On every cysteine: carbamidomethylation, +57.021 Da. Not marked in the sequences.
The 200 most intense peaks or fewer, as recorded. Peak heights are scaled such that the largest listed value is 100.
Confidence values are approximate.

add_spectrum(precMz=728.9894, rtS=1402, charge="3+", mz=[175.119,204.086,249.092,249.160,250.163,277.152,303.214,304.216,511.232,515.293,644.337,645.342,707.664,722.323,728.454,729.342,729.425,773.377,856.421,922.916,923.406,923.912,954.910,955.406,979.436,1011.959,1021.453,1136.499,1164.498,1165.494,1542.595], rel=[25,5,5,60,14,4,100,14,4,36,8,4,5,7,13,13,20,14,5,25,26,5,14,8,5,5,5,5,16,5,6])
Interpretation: YLCERPSEETM[Oxidation]EEPDKR
Probability correct: 0.99
Modifications: oxidation on M11
Theoretical neutral mass: 2183.9463 Da
Intensity explained: 72%
Bonds covered: 8 of 16
Protein: SRCR domain-containing protein (DPMN_026700, A0A9D4LT44)
Location: 338-354
Species: Dreissena polymorpha
Order not fixed by the main ion series: Y1-L2, C3-R5, P6-E9, T10-M11, P14-D15
Matched peaks: y1 175.119; y2 303.214; y4 515.293; y5 644.337; y6 773.377; y8 1021.453; y8++ 511.232; y15++ 954.910; b2 277.152; b5 722.323; b9 1164.498; a2 249.160; a9 1136.499; int TM[Oxidation] 249.092; a2 M+1 250.163; y2 M+1 304.216; y5 M+1 645.342; y15++ M+1 955.406; b9 M+1 1165.494

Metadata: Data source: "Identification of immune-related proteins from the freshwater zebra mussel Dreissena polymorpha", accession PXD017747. The material is from Dreissena polymorpha. The protease used was trypsin. MS instrument: Q Exactive HF.